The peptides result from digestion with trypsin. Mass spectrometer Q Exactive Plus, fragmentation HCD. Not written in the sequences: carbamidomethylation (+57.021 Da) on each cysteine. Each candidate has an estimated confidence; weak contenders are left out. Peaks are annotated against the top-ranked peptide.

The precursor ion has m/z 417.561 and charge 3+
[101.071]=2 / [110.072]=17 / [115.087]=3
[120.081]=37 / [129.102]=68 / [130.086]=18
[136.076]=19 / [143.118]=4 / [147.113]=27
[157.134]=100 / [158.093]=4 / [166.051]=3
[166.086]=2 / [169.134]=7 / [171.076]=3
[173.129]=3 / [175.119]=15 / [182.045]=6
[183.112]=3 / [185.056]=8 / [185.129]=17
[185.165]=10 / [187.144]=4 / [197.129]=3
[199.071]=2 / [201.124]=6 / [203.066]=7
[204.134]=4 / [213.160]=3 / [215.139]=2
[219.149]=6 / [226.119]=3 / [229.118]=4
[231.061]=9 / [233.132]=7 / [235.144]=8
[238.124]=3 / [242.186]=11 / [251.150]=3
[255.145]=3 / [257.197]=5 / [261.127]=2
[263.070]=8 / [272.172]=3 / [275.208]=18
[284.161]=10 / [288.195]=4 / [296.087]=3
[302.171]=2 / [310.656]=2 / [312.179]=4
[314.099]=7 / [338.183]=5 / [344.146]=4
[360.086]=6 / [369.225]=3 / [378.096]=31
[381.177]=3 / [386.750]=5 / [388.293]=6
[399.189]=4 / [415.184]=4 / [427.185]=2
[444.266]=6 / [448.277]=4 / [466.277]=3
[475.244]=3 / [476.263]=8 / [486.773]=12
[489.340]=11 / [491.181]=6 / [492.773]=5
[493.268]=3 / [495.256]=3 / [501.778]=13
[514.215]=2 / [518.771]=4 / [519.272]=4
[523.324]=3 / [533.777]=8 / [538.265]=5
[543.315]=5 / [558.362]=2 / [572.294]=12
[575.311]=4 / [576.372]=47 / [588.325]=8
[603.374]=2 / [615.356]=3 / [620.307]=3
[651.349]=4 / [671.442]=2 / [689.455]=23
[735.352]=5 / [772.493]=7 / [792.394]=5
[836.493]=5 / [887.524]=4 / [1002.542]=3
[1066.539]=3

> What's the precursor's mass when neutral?
1249.661 Da, from (m/z − 1.00728) × 3.

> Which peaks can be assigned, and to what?
147.113 -> y1+; 275.208 -> y2+; 388.293 -> y3+; 489.340 -> y4+; 576.372 -> y5+; 689.455 -> y6+; 836.493 -> y7+; 476.263 -> y8++; 1066.539 -> y9+; 533.777 -> y9++; 185.129 -> b2+; 415.184 -> b4+; 129.102 -> y1-H2O+; 130.086 -> y1-NH3+; 257.197 -> y2-H2O+; 558.362 -> y5-H2O+; 671.442 -> y6-H2O+; 772.493 -> y7-CH4SO+; 887.524 -> y8-CH4SO+; 444.266 -> y8-CH4SO++; 1002.542 -> y9-CH4SO+; 501.778 -> y9-CH4SO++; 157.134 -> a2+; 284.161 -> int IST-H2O; 302.171 -> int IST; 344.146 -> int LDD; 378.096 -> int DDM(+15.99); 491.181 -> int LDDM(+15.99)

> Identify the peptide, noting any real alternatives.
ALDDM(+15.99)ISTLKK
Estimated probability: 99%